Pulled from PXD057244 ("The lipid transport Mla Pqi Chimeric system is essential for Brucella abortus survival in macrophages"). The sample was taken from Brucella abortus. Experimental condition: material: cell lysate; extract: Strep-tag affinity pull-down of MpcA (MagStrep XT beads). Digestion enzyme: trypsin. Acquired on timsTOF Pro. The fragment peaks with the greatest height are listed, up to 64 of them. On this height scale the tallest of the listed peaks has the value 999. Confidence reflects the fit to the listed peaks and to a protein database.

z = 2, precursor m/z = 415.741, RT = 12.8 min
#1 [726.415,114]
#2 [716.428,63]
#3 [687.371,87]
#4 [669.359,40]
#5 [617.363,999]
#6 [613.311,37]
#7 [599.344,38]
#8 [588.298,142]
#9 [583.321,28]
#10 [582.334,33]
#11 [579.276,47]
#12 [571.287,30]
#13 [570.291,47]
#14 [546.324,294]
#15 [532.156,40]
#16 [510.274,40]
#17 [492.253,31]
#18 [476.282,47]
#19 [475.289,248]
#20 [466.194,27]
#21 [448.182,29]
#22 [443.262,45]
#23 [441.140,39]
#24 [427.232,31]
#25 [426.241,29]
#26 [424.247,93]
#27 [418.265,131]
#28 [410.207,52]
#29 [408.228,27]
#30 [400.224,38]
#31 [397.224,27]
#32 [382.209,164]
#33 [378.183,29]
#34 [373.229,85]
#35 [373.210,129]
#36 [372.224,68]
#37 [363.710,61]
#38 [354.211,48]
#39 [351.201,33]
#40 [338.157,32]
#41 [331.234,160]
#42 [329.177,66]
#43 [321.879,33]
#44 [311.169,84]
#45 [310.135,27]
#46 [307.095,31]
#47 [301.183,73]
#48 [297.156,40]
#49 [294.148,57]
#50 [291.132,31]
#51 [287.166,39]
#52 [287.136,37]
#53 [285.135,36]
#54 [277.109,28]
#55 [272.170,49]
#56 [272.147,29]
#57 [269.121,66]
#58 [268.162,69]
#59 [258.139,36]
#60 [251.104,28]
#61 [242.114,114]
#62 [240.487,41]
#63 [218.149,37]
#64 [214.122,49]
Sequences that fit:
* NVAAGSLAK (0.99)
Mods: none
Elemental formula: C35H63N11O12
Calculated mass: 829.4658 Da
Species: Brucella abortus
Observed mass: 829.467 Da
Annotated peaks:
#1 [726.415,114] ?
#2 [716.428,63] y8
#3 [687.371,87] ?
#4 [669.359,40] ?
#5 [617.363,999] y7
#6 [613.311,37] ?
#7 [599.344,38] y7-H2O
#8 [588.298,142] ?
#9 [583.321,28] ?
#10 [582.334,33] ?
#11 [579.276,47] ?
#12 [571.287,30] ?
#13 [570.291,47] ?
#14 [546.324,294] y6
#15 [532.156,40] ?
#16 [510.274,40] ?
#17 [492.253,31] ?
#18 [476.282,47] ?
#19 [475.289,248] y5
#20 [466.194,27] ?
#21 [448.182,29] ?
#22 [443.262,45] ?
#23 [441.140,39] ?
#24 [427.232,31] ?
#25 [426.241,29] ?
#26 [424.247,93] ?
#27 [418.265,131] y4
#28 [410.207,52] ?
#29 [408.228,27] ?
#30 [400.224,38] ?
#31 [397.224,27] ?
#32 [382.209,164] ?
#33 [378.183,29] ?
#34 [373.229,85] ?
#35 [373.210,129] ?
#36 [372.224,68] ?
#37 [363.710,61] ?
#38 [354.211,48] ?
#39 [351.201,33] ?
#40 [338.157,32] ?
#41 [331.234,160] y3
#42 [329.177,66] ?
#43 [321.879,33] ?
#44 [311.169,84] ?
#45 [310.135,27] ?
#46 [307.095,31] ?
#47 [301.183,73] ?
#48 [297.156,40] ?
#49 [294.148,57] ?
#50 [291.132,31] ?
#51 [287.166,39] ?
#52 [287.136,37] internal-AAGS
#53 [285.135,36] ?
#54 [277.109,28] ?
#55 [272.170,49] ?
#56 [272.147,29] ?
#57 [269.121,66] ?
#58 [268.162,69] ?
#59 [258.139,36] ?
#60 [251.104,28] ?
#61 [242.114,114] ?
#62 [240.487,41] ?
#63 [218.149,37] y2
#64 [214.122,49] b2